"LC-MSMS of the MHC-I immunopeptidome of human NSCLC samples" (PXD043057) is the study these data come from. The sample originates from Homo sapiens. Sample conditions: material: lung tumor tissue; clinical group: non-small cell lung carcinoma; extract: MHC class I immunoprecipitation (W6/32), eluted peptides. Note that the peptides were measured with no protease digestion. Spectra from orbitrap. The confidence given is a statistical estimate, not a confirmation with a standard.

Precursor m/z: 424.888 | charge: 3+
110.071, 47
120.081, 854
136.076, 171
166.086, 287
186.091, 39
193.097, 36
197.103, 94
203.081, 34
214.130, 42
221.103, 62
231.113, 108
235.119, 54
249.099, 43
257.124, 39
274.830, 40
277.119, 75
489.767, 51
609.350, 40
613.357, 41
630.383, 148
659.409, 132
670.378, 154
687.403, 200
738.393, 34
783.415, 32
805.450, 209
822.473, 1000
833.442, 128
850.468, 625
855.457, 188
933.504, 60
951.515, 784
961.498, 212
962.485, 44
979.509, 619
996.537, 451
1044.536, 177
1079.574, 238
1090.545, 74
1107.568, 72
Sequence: GRFLRGYEQF, 99%
Calculated monoisotopic mass: 1271.6411 Da
Protein: HLA class I histocompatibility antigen, alpha chain E (HLA-E, P13747)
Species: Homo sapiens
Residues whose order the peaks leave open: G1-R2, F3-R5
Peaks accounted for:
110.071, 47 ?
120.081, 854 immonium F
136.076, 171 immonium Y
166.086, 287 y1
186.091, 39 ?
193.097, 36 ?
197.103, 94 b2-NH3
203.081, 34 ?
214.130, 42 b2
221.103, 62 ?
231.113, 108 ?
235.119, 54 ?
249.099, 43 ?
257.124, 39 ?
274.830, 40 ?
277.119, 75 y2-NH3
489.767, 51 ?
609.350, 40 ?
613.357, 41 b5-NH3
630.383, 148 b5
659.409, 132 a6
670.378, 154 b6-NH3
687.403, 200 b6
738.393, 34 ?
783.415, 32 ?
805.450, 209 ?
822.473, 1000 a7
833.442, 128 b7-NH3
850.468, 625 b7
855.457, 188 ?
933.504, 60 ?
951.515, 784 a8
961.498, 212 b8-H2O
962.485, 44 b8-NH3
979.509, 619 b8
996.537, 451 ?
1044.536, 177 ?
1079.574, 238 a9
1090.545, 74 b9-NH3
1107.568, 72 b9